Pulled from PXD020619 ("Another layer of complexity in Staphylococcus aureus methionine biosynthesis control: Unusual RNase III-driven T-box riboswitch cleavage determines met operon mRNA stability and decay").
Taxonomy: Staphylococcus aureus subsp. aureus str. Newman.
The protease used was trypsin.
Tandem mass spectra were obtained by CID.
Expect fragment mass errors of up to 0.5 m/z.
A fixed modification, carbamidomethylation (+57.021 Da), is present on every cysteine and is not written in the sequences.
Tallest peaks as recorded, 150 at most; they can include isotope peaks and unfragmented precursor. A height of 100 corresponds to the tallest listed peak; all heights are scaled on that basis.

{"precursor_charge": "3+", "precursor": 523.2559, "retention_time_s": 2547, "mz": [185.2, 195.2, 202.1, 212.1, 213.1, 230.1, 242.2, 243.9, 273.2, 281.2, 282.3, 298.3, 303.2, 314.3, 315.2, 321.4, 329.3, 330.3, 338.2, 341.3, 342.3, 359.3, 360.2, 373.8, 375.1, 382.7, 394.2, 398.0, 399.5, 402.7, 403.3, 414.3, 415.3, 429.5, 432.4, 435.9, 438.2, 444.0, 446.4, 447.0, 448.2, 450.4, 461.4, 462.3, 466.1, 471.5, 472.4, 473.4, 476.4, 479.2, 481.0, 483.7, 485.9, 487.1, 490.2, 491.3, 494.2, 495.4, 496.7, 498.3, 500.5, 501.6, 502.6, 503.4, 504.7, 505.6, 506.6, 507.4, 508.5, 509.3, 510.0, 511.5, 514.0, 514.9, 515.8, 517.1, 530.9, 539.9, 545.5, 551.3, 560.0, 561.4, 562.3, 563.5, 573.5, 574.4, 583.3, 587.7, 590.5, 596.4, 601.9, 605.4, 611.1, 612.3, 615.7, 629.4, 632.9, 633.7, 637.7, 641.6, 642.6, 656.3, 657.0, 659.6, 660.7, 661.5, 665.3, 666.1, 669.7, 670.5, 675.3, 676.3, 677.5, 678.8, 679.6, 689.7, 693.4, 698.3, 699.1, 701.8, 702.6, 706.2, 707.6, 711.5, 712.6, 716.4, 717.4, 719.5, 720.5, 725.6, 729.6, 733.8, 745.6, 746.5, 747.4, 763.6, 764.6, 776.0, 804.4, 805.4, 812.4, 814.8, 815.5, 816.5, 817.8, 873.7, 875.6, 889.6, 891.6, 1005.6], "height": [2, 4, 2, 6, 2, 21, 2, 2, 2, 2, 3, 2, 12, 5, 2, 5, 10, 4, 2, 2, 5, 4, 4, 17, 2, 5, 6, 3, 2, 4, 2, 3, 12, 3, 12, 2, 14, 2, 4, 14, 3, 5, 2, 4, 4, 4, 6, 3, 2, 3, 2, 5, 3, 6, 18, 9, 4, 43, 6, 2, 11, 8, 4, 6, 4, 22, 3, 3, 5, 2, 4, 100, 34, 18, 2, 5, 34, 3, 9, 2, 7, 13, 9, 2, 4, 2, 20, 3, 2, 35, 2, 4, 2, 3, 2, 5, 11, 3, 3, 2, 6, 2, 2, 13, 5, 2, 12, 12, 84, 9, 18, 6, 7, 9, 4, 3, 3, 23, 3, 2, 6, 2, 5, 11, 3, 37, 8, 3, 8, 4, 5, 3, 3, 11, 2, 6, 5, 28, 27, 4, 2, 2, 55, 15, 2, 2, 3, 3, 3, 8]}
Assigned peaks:
b2	230.1
y2	303.2
y6²⁺	373.8
y3-NH3	415.3
y3	432.4
y7²⁺	438.2
b4-H2O	490.2
y8²⁺	495.4
y9²⁺	530.9
y4	545.5
b5-H2O	561.4
y10²⁺	596.4
y5	659.6
y5 13C	660.7
y11²⁺	669.7
b6	693.4
b12²⁺ or y12-H2O²⁺	711.5
y6	746.5
y6 13C	747.4
b7-H2O	804.4
b7-H2O 13C	805.4
y7	875.6
Top candidate: QTFMANESNIERK
Certainty: 0.99
Competing matches: n/a
Modified residues: none
Calculated mass: 1566.7460 Da
Explained intensity: 32%
Bond coverage: 10 of 12
Source protein: Large ribosomal subunit protein uL13 (rplM, A6QJ60)
Protein positions: 3-15
Protein's organism: Staphylococcus aureus